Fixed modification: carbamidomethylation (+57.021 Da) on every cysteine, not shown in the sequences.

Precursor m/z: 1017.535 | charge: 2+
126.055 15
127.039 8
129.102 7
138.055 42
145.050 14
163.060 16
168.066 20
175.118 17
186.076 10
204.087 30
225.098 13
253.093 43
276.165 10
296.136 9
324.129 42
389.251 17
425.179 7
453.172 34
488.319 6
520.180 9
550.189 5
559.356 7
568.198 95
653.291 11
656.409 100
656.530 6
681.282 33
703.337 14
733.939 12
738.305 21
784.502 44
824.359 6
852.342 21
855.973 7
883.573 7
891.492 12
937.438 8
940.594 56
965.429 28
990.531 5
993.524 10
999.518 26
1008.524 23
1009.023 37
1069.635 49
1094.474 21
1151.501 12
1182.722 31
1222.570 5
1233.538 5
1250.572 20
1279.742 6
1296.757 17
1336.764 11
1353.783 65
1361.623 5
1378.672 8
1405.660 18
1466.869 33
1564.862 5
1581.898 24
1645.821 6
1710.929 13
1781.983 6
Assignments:
175.118: y1
225.098: a2
253.093: b2
276.165: y2
296.136: a3
324.129: b3
389.251: y3
425.179: a4
453.172: b4
488.319: y4
550.189: b5-H2O
559.356: y5
568.198: b5
653.291: a6
656.409: y6
681.282: b6
733.939: y14²⁺
738.305: b7
784.502: y7
852.342: b8
855.973: y16²⁺
883.573: y8
891.492: y17²⁺
937.438: a9
940.594: y9
965.429: b9
1008.524: p-H2O²⁺
1009.023: p-NH3²⁺
1069.635: y10
1094.474: b10
1151.501: b11
1182.722: y11
1222.570: a12
1233.538: b12-NH3
1250.572: b12
1279.742: y12-NH3
1296.757: y12
1336.764: y13-NH3
1353.783: y13
1361.623: b13-NH3
1378.672: b13
1466.869: y14
1564.862: y15-NH3
1581.898: y15
1645.821: b16
1710.929: y16
1781.983: y17
Match: (+27.99)-SHAEDLGNLEGVKPAVLTR
Confidence in the match: favoured
Close rivals: S(+27.99)HAEDLGNLEGVKPAVLTR (outside chance)
Positional isomers that this scan does not fully resolve.
Protein match: Band 3 anion transport protein (Slc4a1, P04919); Protein positions: 176-194

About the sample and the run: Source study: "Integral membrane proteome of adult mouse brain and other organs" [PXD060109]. Species: Mus musculus. The sample: genotype: wild type; material: spleen; extract: integral membrane fraction (carbonate-extracted); time: adult. Enzyme: trypsin.